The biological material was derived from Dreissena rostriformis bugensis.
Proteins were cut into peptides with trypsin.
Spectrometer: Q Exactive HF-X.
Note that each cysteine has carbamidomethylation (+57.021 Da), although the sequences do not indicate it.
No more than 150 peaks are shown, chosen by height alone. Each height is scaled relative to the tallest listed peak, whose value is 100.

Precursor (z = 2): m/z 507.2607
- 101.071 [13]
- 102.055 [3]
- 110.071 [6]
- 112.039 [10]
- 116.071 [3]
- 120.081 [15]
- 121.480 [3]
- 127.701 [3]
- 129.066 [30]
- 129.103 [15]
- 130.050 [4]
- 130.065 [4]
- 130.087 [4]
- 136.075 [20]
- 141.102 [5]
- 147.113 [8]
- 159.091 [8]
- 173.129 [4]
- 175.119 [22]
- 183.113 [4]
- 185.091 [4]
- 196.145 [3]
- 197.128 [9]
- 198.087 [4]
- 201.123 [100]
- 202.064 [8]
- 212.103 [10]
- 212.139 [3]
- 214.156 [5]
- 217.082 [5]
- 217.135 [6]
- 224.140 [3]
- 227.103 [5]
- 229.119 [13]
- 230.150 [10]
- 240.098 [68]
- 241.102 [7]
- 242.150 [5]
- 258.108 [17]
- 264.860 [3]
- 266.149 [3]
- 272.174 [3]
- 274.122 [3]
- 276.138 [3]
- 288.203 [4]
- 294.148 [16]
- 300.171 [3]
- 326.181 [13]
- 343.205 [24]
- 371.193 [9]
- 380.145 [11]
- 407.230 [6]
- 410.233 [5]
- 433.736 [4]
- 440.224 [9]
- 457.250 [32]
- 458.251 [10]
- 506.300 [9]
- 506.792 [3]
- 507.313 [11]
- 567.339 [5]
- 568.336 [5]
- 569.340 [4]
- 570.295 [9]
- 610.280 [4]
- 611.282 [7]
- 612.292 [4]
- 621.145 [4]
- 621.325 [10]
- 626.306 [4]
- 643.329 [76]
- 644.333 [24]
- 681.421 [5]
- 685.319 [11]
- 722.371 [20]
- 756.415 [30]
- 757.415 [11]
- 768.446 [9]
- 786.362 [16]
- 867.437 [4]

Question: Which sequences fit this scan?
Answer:
  (ac)-SQLWNPAR, 99%

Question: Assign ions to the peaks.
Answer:
175.119,y1
343.205,y3
457.250,y4
643.329,y5
756.415,y6
130.050,b1
258.108,b2
371.193,b3
326.181,y3-NH3
440.224,y4-NH3
626.306,y5-NH3
867.437,y7-NH3
240.098,b2-H2O
102.055,a1
101.071,imm(Q)
159.091,imm(W)
241.102,b2-H2O iso1
458.251,y4 iso1
644.333,y5 iso1
757.415,y6 iso1

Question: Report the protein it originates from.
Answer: plant cystathionine gamma-synthase (DPMN_106854, A0A9D4K5P1, Dreissena polymorpha), residues 2 to 9.